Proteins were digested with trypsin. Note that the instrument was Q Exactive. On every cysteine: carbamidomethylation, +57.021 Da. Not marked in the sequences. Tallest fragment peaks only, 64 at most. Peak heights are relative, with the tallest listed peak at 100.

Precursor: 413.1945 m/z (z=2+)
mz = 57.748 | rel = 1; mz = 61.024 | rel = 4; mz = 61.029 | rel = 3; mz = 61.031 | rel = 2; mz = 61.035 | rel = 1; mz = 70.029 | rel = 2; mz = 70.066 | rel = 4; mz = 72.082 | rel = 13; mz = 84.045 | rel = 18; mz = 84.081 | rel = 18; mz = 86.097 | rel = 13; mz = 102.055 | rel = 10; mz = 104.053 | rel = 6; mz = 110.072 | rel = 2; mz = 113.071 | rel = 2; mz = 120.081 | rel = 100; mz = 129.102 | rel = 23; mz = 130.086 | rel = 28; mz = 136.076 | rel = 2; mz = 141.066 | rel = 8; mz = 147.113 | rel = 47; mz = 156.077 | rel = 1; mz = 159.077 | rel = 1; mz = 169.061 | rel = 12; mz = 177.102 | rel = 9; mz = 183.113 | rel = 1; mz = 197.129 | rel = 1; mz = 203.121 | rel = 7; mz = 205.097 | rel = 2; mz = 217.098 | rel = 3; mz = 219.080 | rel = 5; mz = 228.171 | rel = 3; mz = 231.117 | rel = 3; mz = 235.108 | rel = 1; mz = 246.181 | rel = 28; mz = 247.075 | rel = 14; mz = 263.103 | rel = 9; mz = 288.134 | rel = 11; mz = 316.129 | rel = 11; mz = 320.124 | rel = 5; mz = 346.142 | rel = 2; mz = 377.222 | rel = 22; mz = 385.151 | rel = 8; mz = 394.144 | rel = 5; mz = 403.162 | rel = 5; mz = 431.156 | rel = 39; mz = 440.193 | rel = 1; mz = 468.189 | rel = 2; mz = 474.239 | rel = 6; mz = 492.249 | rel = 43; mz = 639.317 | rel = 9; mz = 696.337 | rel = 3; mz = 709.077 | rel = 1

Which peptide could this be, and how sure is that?
EGFDMVK (99%)

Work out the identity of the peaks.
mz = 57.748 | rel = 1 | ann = unassigned; mz = 61.024 | rel = 4 | ann = unassigned; mz = 61.029 | rel = 3 | ann = unassigned; mz = 61.031 | rel = 2 | ann = unassigned; mz = 61.035 | rel = 1 | ann = unassigned; mz = 70.029 | rel = 2 | ann = unassigned; mz = 70.066 | rel = 4 | ann = unassigned; mz = 72.082 | rel = 13 | ann = imm(V); mz = 84.045 | rel = 18 | ann = imm(E-18); mz = 84.081 | rel = 18 | ann = imm(K-17); mz = 86.097 | rel = 13 | ann = unassigned; mz = 102.055 | rel = 10 | ann = a1; mz = 104.053 | rel = 6 | ann = imm(M); mz = 110.072 | rel = 2 | ann = unassigned; mz = 113.071 | rel = 2 | ann = unassigned; mz = 120.081 | rel = 100 | ann = imm(F); mz = 129.102 | rel = 23 | ann = y1-18; mz = 130.086 | rel = 28 | ann = y1-17; mz = 136.076 | rel = 2 | ann = unassigned; mz = 141.066 | rel = 8 | ann = unassigned; mz = 147.113 | rel = 47 | ann = y1; mz = 156.077 | rel = 1 | ann = unassigned; mz = 159.077 | rel = 1 | ann = a2; mz = 169.061 | rel = 12 | ann = b2-18; mz = 177.102 | rel = 9 | ann = int(GF-28); mz = 183.113 | rel = 1 | ann = unassigned; mz = 197.129 | rel = 1 | ann = unassigned; mz = 203.121 | rel = 7 | ann = int(MV-28); mz = 205.097 | rel = 2 | ann = int(GF); mz = 217.098 | rel = 3 | ann = unassigned; mz = 219.080 | rel = 5 | ann = int(DM-28); mz = 228.171 | rel = 3 | ann = y2-18; mz = 231.117 | rel = 3 | ann = int(MV); mz = 235.108 | rel = 1 | ann = int(FD-28); mz = 246.181 | rel = 28 | ann = y2; mz = 247.075 | rel = 14 | ann = int(DM); mz = 263.103 | rel = 9 | ann = int(FD); mz = 288.134 | rel = 11 | ann = unassigned; mz = 316.129 | rel = 11 | ann = b3-18; mz = 320.124 | rel = 5 | ann = int(GFD); mz = 346.142 | rel = 2 | ann = int(DMV); mz = 377.222 | rel = 22 | ann = y3; mz = 385.151 | rel = 8 | ann = unassigned; mz = 394.144 | rel = 5 | ann = int(FDM); mz = 403.162 | rel = 5 | ann = unassigned; mz = 431.156 | rel = 39 | ann = b4-18; mz = 440.193 | rel = 1 | ann = unassigned; mz = 468.189 | rel = 2 | ann = unassigned; mz = 474.239 | rel = 6 | ann = y4-18; mz = 492.249 | rel = 43 | ann = y4; mz = 639.317 | rel = 9 | ann = y5; mz = 696.337 | rel = 3 | ann = y6; mz = 709.077 | rel = 1 | ann = unassigned

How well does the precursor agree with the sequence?
The theoretical m/z is 413.1942, which gives an error of +0.7 ppm.

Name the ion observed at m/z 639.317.
Peak at m/z 639.317, assigned y5: the last 5 residues (FDMVK), charge 1+.

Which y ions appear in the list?
y1, y2, y3, y4, y5 and y6.

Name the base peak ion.
m/z 120.081 = imm(F); the immonium ion of phenylalanine.